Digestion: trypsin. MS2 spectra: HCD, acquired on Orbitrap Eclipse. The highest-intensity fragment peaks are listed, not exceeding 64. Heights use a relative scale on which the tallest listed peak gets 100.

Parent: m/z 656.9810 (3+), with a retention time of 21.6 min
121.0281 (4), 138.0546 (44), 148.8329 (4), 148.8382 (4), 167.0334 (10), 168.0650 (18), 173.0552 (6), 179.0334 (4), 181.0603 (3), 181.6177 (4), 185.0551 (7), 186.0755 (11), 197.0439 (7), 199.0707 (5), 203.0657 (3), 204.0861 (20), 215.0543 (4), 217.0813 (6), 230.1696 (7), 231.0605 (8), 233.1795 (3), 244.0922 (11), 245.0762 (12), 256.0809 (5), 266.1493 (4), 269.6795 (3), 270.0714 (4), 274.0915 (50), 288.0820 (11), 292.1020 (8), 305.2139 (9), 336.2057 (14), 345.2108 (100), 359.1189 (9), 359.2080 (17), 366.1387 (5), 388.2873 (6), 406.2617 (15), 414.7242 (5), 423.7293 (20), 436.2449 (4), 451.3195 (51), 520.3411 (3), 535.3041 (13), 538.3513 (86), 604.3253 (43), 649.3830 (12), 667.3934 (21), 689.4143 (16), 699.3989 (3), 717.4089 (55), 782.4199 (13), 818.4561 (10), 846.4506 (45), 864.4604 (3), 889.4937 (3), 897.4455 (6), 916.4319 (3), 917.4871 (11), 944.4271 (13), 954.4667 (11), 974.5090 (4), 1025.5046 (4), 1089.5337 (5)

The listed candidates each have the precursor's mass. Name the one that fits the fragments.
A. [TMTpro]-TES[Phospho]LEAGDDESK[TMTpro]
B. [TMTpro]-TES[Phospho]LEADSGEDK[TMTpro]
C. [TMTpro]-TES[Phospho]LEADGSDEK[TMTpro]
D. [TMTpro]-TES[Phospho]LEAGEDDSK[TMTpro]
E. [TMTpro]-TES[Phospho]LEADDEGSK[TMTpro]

Best fit: A

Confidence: near certain, 99%
Fragment matches: {"y2": 538.3513, "b4-98": 717.4089, "y1": 451.3195, "b5-98": 846.4506, "b3-98": 604.3253, "y3": 667.3934, "b1": 406.2617, "y4": 782.4199, "b2": 535.3041, "b5": 944.4271, "DE internal": 245.0762, "y3-18": 649.3830, "b6-98": 917.4871, "GDD internal": 288.0820, "AGD internal": 244.0922, "y6": 954.4667, "cleaved tag": 305.2139, "AGDD internal": 359.1189, "DD internal": 231.0605, "y5": 897.4455, "ES internal": 217.0813, "GD internal": 173.0552, "ES-18 internal": 199.0707, "b8-98": 1089.5337, "y7": 1025.5046, "b7-98": 974.5090, "y2-18": 520.3411, "a5": 916.4319, "y2^2": 269.6795, "DD-28 internal": 203.0657}